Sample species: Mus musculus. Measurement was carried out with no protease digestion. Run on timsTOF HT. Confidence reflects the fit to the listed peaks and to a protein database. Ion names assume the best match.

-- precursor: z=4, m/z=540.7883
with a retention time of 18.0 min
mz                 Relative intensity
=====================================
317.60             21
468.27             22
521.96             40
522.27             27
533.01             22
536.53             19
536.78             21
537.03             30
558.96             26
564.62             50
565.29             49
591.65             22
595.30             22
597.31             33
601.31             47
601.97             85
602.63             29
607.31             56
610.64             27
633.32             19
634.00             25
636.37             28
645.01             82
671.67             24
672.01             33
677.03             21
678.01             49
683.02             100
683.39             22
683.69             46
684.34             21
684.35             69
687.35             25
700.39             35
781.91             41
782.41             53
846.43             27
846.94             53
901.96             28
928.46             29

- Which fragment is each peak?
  {"y4": 468.27, "y5 +E": 597.31, "y6 +S": 684.35, "y8 +LM": 928.46, "y12^2": 700.39, "y13^2 +Y": 781.91, "y14^2 +E": 846.43, "y14^3": 564.62, "y15^3 +Q": 607.31, "y16^3 +L": 645.01, "y17^3 +N": 683.02, "b13^2": 782.41, "b14^2 +E": 846.94, "b15^3 +H": 610.64, "y15-NH3^2": 901.96, "precursor-NH3^4": 536.53, "precursor-NH3^4 M+1": 536.78, "precursor-NH3^4 M+2": 537.03}

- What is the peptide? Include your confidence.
  LNLQEYQSKKLMSEHGVR
Match confidence: confident, 99%

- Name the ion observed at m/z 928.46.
  m/z 928.46, ion y8, the last 8 residues (LMSEHGVR), charge 1+.